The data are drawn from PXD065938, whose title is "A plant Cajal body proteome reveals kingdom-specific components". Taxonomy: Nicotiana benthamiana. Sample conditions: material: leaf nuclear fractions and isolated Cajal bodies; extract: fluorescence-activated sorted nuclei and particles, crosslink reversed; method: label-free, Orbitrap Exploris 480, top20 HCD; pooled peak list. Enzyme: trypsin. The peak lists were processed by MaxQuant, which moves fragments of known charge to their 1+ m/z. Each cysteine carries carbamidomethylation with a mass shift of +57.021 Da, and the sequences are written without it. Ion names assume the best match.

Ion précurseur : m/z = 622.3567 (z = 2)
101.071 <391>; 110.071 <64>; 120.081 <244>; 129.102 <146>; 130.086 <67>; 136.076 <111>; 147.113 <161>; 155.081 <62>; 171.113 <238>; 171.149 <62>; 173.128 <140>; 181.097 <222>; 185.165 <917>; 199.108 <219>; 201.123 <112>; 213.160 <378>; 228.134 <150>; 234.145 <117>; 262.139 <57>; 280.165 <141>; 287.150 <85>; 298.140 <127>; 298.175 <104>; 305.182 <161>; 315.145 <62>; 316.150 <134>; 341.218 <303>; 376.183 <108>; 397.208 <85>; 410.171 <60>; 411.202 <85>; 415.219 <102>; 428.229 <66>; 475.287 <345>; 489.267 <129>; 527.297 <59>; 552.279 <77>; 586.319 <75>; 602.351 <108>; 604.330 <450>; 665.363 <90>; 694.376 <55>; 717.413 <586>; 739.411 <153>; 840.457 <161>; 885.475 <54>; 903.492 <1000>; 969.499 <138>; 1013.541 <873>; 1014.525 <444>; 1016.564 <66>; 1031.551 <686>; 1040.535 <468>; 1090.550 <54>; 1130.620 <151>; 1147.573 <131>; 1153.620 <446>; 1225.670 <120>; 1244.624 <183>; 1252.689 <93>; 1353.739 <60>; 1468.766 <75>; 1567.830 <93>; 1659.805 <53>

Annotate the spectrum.
y1 at 147.113 | y2 at 234.145 | y3 at 305.182 | y5 at 475.287 | y6 at 604.330 | y7 at 717.413 | y8 at 903.492 | y9 at 1031.551 | y10 at 1130.620 | b2 at 213.160 | b3 at 341.218 | b4 at 527.297 | y1-H2O at 129.102 | y1-NH3 at 130.086 | y6-H2O at 586.319 | y8-H2O at 885.475 | y9-H2O at 1013.541 | y9-NH3 at 1014.525 | a2 at 185.165 | int GL at 171.113 | int VQ at 228.134 | int QW-CO at 287.150 | int QW at 315.145 | int QWL at 428.229 | Imm-Q at 101.071

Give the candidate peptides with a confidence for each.
IVQWLEGLASK (99%)

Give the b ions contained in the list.
b2, b3 and b4.

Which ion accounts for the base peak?
What appears at m/z 903.492 is y8, namely the last 8 residues (WLEGLASK), charge 1+.

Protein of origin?
Nuclear pore complex protein (LOC104246045, A0A1U7YAE8, Nicotiana sylvestris), residues 236 to 246; number of other genes with the same peptide: 5.